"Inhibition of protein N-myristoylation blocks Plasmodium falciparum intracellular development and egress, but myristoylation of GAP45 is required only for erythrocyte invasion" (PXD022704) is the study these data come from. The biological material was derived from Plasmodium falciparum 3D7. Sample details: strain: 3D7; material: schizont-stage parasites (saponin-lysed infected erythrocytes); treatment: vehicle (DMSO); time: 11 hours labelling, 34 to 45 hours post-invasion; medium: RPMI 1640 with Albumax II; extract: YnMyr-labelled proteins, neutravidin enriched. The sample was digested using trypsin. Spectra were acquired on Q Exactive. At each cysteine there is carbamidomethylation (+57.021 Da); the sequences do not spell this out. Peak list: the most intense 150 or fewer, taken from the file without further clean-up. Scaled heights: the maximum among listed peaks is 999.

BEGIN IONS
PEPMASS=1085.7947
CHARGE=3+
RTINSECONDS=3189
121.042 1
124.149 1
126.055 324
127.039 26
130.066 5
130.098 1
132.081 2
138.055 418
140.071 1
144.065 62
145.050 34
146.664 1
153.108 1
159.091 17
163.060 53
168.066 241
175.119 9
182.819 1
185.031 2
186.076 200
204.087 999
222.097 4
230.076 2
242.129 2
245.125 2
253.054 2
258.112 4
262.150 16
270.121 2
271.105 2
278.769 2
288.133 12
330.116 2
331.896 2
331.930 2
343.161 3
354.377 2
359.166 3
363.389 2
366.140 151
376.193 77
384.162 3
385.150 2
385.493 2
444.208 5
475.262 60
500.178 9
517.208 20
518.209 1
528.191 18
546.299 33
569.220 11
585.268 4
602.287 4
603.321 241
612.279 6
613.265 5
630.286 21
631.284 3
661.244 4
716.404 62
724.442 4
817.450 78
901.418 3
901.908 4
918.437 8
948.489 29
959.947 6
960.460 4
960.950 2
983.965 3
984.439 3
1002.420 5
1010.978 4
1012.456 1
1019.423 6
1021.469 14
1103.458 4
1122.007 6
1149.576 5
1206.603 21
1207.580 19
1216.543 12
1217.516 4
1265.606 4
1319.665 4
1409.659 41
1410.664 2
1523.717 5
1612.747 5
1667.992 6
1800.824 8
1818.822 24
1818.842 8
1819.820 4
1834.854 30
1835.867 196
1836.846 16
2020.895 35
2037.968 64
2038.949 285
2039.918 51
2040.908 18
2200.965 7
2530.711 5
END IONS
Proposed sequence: WTNDLGSN[+1419.5022]MTIGAVNSR (strong, 90%)
From protein: Avidin (AVD, P02701); Protein positions: 34-50; Organism: Gallus gallus; Neutral mass: 3254.362 Da
What each peak is: 262.150 = y2, 376.193 = y3, 475.262 = y4, 546.299 = y5, 603.321 = y6, 716.404 = y7, 817.450 = y8, 948.489 = y9, 288.133 = b2, 517.208 = b4, 630.286 = b5, 138.055 = oxonium HexNAc fragment, 144.065 = oxonium HexNAc fragment, 168.066 = oxonium HexNAc-2H2O, 186.076 = oxonium HexNAc-H2O, 204.087 = oxonium HexNAc, 366.140 = oxonium HexHexNAc, 528.191 = oxonium Hex2HexNAc, 1835.867 = Y0, 2038.949 = Y1, 230.076 = internal-ND, 343.161 = internal-NDL, 444.208 = internal-TNDL, 159.091 = imm. W, 518.209 = b4 13C, 631.284 = b5 13C